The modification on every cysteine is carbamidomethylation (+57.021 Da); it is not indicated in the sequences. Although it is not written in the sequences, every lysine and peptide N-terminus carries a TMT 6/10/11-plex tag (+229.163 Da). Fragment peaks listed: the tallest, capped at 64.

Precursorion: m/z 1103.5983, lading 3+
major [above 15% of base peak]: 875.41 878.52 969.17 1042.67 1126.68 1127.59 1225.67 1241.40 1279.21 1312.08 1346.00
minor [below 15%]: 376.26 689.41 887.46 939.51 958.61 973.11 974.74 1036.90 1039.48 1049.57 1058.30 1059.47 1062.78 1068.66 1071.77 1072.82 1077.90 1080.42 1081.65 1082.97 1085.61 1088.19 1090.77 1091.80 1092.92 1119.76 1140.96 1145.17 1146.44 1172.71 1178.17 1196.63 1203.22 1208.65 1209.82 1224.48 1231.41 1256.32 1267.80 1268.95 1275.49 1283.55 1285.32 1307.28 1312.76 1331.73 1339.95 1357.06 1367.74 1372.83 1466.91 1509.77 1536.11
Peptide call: IVSSASTDLQDYTYYFVPAPWLSVK - 0.90
Molecular formula: C151[13C]8H236N30[15N]2O44 | Intensity explained: 51% | Protein: AP-2 complex subunit alpha-1 (AP2A1, O95782) | Protein positions: 236-260 | Protein's organism: Homo sapiens | Measured neutral mass: 3307.773 Da
Peaks accounted for: 376.26 (y1); 875.41 (b7); 878.52 (b14-H2O++); 887.46 (b14++); 958.61 (y6); 969.17 (b15++); 973.11 (y14-H2O++); 1039.48 (y15++); 1042.67 (b16++); 1082.97 (b17-H2O++); 1085.61 (b9-H2O); 1091.80 (b17++); 1126.68 (y8); 1127.59 (y8 isotope); 1224.48 (b20++); 1225.67 (y9); 1312.08 (y20++); 1372.83 (y10); 1509.77 (b12)

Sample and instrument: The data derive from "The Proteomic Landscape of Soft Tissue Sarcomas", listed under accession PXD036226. Species: Homo sapiens. Sample details: material: formalin-fixed paraffin-embedded tumour tissue; clinical group: soft tissue sarcoma; mixed: 10 sarcoma patient samples plus pooled reference; fraction: high-pH fraction 04. Enzyme used for proteolysis: trypsin. Measured on Orbitrap Fusion Lumos (CID). The fragment scans are low resolution (about ±0.5 m/z).